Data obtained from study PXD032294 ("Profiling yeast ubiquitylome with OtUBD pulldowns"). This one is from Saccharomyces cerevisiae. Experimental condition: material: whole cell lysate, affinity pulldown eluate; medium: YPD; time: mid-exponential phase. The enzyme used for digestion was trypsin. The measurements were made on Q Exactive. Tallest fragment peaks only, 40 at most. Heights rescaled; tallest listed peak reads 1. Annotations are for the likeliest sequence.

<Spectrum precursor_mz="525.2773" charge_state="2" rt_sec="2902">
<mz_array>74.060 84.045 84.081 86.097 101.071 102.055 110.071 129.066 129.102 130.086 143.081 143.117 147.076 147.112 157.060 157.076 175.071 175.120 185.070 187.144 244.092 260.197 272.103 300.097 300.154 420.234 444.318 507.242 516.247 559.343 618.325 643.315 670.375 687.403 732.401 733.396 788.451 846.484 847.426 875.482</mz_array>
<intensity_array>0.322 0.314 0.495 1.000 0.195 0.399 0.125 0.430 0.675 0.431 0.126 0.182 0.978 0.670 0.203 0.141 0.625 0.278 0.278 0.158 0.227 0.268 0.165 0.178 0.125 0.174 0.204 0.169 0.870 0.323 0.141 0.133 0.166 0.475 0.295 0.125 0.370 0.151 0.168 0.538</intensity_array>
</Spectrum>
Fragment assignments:
ion	m/z
y1 +K	147.112
y2 +I	260.197
y4 +AL	444.318
y5 +D	559.343
y6 +Q	687.403
y7 +T	788.451
y8 +S	875.482
b2 +SS	175.071
y1-H2O	129.102
y1-NH3	130.086
y6-NH3	670.375
b2-H2O	157.060
b3-H2O	244.092
a2	147.076
internal-DAL	300.154
imm. T	74.060
imm. Q-NH3	84.045
imm. K-NH3	84.081
imm. L/I	86.097
imm. Q	101.071
Best match: SSSTQDALIK (prob. 99%)
PTMs: none
Molecular formula: C43H76N12O18
Error: -0.0 ppm
Matched intensity: 65%
Cleavages seen: 7 of 9
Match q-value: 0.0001
Protein: E3 ubiquitin-protein ligase BRE1 (BRE1, Q07457)